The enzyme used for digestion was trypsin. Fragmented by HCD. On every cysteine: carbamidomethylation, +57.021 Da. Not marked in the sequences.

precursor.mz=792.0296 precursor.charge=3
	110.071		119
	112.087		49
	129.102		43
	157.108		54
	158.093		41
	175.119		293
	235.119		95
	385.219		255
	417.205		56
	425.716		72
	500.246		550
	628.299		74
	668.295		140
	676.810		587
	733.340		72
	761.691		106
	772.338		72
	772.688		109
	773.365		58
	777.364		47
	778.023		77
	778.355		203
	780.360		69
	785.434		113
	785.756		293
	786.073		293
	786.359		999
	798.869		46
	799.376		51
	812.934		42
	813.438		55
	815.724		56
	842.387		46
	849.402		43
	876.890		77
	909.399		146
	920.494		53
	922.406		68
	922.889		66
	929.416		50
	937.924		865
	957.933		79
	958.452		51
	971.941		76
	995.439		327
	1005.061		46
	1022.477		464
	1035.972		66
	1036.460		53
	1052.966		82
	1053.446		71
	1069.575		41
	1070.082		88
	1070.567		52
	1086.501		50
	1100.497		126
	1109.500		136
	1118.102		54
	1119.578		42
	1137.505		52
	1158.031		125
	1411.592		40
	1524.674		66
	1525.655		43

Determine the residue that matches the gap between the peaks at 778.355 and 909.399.
The spacing of 131.044 matches methionine (M), whose residue mass is 131.040.

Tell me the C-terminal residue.
Arginine [R].

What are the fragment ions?
m/z 175.119: y1 +R
m/z 778.355: y6
m/z 909.399: y7 +M
m/z 1022.477: y8 +L
m/z 1137.505: y9 +D
m/z 1411.592: y11 +CN
m/z 1524.674: y12 +L
m/z 937.924: y15^2 +GHR
m/z 995.439: y16^2 +D
m/z 1052.966: y17^2 +D
m/z 1109.500: y18^2 +I
m/z 385.219: b3 +RID
m/z 500.246: b4 +D
m/z 425.716: b7^2 +GHR
m/z 676.810: b11^2
m/z 733.340: b12^2 +L
m/z 798.869: b13^2 +M
m/z 842.387: b14^2 +S
m/z 922.406: b15^2 +C
m/z 971.941: b16^2 +V
m/z 1035.972: b17^2 +Q
m/z 1100.497: b18^2 +E
m/z 157.108: y1-H2O
m/z 158.093: y1-NH3
m/z 929.416: y15-NH3^2
m/z 417.205: b7-NH3^2
m/z 668.295: b11-NH3^2
m/z 786.359: parent-NH3^3
m/z 110.071: imm H
m/z 112.087: imm R-NH3
m/z 799.376: b13^2 M+1

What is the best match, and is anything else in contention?
1) RIDDGHRLCNDLMSCVQER (high)

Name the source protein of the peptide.
Protein kinase C and casein kinase substrate in neurons protein 1 (Pacsin1, Q61644, Mus musculus), residues 28 to 46.

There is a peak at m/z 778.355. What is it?
mz=778.355; ion=y6; description=the last 6 residues (SCVQER), charge 1+

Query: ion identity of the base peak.
m/z 786.359: parent-NH3^3, the whole peptide after loss of ammonia.

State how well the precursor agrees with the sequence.
Error -2.8 ppm vs. calculated m/z 792.0318.